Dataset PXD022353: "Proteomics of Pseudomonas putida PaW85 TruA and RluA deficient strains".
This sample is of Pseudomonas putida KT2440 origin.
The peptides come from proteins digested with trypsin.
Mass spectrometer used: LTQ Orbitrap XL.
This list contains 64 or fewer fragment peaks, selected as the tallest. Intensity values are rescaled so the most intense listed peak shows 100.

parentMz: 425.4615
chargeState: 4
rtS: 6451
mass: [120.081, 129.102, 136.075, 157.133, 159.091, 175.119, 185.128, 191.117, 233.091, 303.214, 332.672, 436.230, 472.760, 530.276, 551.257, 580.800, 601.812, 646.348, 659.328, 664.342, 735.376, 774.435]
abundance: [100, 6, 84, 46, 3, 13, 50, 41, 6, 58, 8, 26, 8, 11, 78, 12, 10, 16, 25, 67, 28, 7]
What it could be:
* AFYDGNAWKVEDKR [90%]
Formula: C77H111N21O23
Theoretical neutral mass: 1697.8162 Da
Mass error: +0.4 ppm
Explained intensity: 51%
Bond coverage: 6 of 13
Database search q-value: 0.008
Order not shown by the fragments: A1-Y3, G5-W8, V10-D12
What each peak is: 120.081 [F immonium]; 136.075 [Y immonium]; 159.091 [W immonium]; 175.119 [y(1)]; 191.117 [a(2)]; 303.214 [y(2)]; 601.812 [y(10)++]; 646.348 [y(5)]; 659.328 [y(11)++]; 774.435 [y(6)]